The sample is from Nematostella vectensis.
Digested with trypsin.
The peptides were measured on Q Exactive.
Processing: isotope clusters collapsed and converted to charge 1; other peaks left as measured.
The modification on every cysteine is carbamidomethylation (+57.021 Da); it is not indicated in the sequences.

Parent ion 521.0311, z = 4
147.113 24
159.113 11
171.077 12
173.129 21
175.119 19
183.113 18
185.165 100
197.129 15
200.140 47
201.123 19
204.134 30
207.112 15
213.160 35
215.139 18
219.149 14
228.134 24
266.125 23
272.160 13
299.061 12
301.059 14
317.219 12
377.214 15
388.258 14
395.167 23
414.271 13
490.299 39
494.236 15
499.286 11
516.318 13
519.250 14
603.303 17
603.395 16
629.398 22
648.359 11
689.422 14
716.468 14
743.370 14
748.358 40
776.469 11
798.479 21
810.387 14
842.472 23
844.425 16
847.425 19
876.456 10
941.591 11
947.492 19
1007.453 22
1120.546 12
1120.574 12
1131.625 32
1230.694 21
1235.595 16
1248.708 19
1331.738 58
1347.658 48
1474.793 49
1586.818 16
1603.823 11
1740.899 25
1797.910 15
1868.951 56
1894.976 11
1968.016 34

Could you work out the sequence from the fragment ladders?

The 4+ precursor ion, m/z 521.0311, has neutral mass 2080.095 Da.

Take water plus a proton (19.018) as the start and read the y series from the C-terminus:
y1 147.113: +128.095 = K
y2 204.134: +57.021 = G
y3 317.219: +113.085 = L/I
y4 388.258: +71.039 = A
y5 516.318: +128.060 = Q
y6 629.398: +113.080 = L/I
y7 776.469: +147.071 = F
y? 1248.708: +472.239 = residues left unassigned
y? 1474.793: +226.085 = perhaps E + P (order unknown)
y? 1603.823: +129.030 = E
y? 1740.899: +137.076 = H
y? 1797.910: +57.011 = G
y? 1868.951: +71.041 = A
y? 1968.016: +99.065 = V
Interval from the last y ion to the full peptide (MH+): 113.09 = L/I

Sequence with mass gaps: LVAGHE(226.085 Da)(472.239 Da)FLQALGK. Mass does not tell L from I, so L stands for either.

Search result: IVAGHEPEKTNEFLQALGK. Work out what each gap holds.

226.085 = PE (calculated 226.095)
472.239 = KTNE (calculated 472.228)
Calculated mass 2080.095 Da; observed 2080.095 Da.

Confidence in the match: 99%
Identified fragments:
* 147.113 = y_1 +K
* 204.134 = y_2 +G
* 317.219 = y_3 +L
* 159.113 = y_3++
* 388.258 = y_4 +A
* 516.318 = y_5 +Q
* 629.398 = y_6 +L
* 776.469 = y_7 +F
* 1248.708 = y_11
* 1474.793 = y_13 +PE
* 1603.823 = y_14 +E
* 1740.899 = y_15 +H
* 1797.910 = y_16 +G
* 1868.951 = y_17 +A
* 1968.016 = y_18 +V
* 213.160 = b_2 +IV
* 847.425 = b_15++
* 499.286 = y_5-NH3
* 1230.694 = y_11-H2O
* 1586.818 = y_14-NH3
* 185.165 = a_2
* 228.134 = internal VAG
* 266.125 = internal AGH
* 395.167 = internal AGHE